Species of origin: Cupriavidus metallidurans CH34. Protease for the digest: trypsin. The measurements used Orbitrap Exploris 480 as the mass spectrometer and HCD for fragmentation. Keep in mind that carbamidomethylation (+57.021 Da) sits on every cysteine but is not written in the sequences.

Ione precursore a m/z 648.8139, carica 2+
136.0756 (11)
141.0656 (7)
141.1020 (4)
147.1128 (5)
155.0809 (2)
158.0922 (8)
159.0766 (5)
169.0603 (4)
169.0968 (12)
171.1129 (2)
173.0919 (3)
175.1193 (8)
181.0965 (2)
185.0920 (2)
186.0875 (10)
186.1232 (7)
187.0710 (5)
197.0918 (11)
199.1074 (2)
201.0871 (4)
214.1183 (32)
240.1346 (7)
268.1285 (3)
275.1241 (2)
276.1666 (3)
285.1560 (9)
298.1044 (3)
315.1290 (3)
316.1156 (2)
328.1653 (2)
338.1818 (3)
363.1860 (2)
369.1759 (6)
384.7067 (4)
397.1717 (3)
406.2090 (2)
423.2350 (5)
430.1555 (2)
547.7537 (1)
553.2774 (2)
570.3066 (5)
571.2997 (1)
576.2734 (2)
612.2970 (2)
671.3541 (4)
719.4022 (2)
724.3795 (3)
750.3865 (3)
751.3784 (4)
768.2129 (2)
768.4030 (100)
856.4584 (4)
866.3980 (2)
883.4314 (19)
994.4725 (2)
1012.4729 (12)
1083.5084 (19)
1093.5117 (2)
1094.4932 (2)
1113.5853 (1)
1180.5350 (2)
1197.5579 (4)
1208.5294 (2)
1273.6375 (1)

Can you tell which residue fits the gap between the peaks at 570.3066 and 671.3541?
It works out to 101.0475, which fits threonine (T) (residue mass 101.0477).

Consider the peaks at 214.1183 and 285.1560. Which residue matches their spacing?
Difference 71.0377, in line with alanine (A) (residue mass 71.0371).

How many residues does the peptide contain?
Length: 11 residues.

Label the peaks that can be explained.
y(1) at 175.1193; y(2) at 276.1666; y(3) at 423.2350; y(4) at 570.3066; y(5) at 671.3541; y(6) at 768.4030; y(6)^2 at 384.7067; y(7) at 883.4314; y(8) at 1012.4729; y(9) at 1083.5084; y(10) at 1197.5579; b(2) at 214.1183; b(3) at 285.1560; y(1)-NH3 at 158.0922; y(3)-NH3 at 406.2090; y(4)-NH3 at 553.2774; y(6)-H2O at 750.3865; y(6)-NH3 at 751.3784; y(7)-NH3 at 866.3980; y(8)-H2O at 994.4725; y(10)-NH3 at 1180.5350; b(2)-NH3 at 197.0918; b(3)-NH3 at 268.1285; b(4)-NH3 at 397.1717; a(2) at 186.1232; PT-CO internal at 171.1129; AE-CO internal at 173.0919; PT-H2O internal at 181.0965; NA internal at 186.0875; PT internal at 199.1074; AE internal at 201.0871; AED-H2O internal at 298.1044; NAE internal at 315.1290; AED internal at 316.1156; NAED internal at 430.1555

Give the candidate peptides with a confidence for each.
1. VNAEDPTFFTR - 99%

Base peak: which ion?
You are looking at y(6) at m/z 768.4030, which corresponds to the last 6 residues (PTFFTR), charge 1+.